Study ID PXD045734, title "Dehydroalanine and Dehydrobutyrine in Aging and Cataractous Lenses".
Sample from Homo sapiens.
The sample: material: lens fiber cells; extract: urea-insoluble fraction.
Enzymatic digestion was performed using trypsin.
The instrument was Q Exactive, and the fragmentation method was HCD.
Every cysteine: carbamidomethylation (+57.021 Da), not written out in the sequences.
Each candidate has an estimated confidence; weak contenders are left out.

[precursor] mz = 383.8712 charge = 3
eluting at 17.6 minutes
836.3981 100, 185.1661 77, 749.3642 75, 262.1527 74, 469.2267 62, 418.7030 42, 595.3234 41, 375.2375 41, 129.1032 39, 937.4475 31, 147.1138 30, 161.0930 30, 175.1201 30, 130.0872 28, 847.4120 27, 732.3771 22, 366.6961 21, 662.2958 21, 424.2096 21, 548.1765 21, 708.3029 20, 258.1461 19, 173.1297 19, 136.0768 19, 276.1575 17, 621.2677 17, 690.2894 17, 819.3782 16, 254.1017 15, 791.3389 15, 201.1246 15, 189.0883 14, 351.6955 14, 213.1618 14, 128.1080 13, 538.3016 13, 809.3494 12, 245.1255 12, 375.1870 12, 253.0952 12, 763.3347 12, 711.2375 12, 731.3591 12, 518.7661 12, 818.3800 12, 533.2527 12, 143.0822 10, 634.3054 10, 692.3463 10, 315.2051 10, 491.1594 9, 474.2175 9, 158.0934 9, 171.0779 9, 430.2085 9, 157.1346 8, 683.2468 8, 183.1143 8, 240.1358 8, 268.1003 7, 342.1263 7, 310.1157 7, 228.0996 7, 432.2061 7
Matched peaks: 129.1032 y1-H2O | 130.0872 y1-NH3 | 147.1138 y1 | 161.0930 int. TS-CO | 171.0779 int. TS-H2O | 173.1297 int. VT-CO | 183.1143 int. VT-H2O | 185.1661 a2 | 189.0883 int. TS | 201.1246 int. VT | 213.1618 b2 | 258.1461 y2-H2O | 276.1575 y2 | 375.1870 y6 2+ | 418.7030 y7 2+ | 432.2061 int. SGMR | 469.2267 y8 2+ | 474.2175 int. GMRE | 518.7661 y9 2+ | 692.3463 y5 | 731.3591 y6-H2O | 749.3642 y6 | 819.3782 y7-NH3 | 836.3981 y7 | 937.4475 y8
Proposed sequence: IVTSGMREEK
Match confidence: 0.99
Lower-ranked matches: -
Modified residues: none | Theoretical neutral mass: 1148.5860 Da | Mass error: +5.0 ppm | Bond coverage: 7 of 9 | Protein match: Filensin (BFSP1, Q12934) | Residues: 202-211 | Specificity: one end was not made by the enzyme